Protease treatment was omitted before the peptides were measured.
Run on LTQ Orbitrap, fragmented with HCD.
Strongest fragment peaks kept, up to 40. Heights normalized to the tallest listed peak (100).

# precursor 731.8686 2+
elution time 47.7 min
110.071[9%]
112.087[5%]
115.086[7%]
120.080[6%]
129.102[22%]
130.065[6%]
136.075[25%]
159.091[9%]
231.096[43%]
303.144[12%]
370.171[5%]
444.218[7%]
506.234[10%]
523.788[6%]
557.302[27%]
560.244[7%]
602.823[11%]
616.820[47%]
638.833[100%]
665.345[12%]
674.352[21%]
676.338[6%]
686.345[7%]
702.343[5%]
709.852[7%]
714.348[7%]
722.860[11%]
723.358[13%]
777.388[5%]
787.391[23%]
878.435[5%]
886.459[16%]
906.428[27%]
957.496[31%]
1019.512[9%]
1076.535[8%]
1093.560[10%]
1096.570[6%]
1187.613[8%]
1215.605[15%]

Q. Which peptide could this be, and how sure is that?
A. GEYRAVTELGRPD
ID confidence: high, 99%
Next best: -

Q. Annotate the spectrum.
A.
- 112.087: imm R-NH3
- 136.075: imm Y
- 231.096: y2
- 370.171: y3-NH3
- 444.218: y4
- 506.234: b4
- 557.302: y5
- 560.244: b5-NH3
- 616.820: b11^2+
- 638.833: y11^2+
- 665.345: b12^2+
- 676.338: b6
- 686.345: y6
- 722.860: prec-H2O^2+
- 723.358: prec-NH3^2+
- 777.388: b7
- 787.391: y7
- 878.435: a8
- 886.459: y8
- 906.428: b8
- 957.496: y9
- 1019.512: b9
- 1076.535: b10
- 1096.570: y10-NH3
- 1215.605: b11-NH3

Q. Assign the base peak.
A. The peak at m/z 638.833 belongs to y11^2+, i.e. the last 11 residues (YRAVTELGRPD), charge 2+.

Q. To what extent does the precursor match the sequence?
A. The theoretical m/z is 731.8679, which gives an error of +1.0 ppm.

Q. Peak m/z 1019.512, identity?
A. The peak at m/z 1019.512 is the ion b9, which here means the first 9 residues (GEYRAVTEL), charge 1+.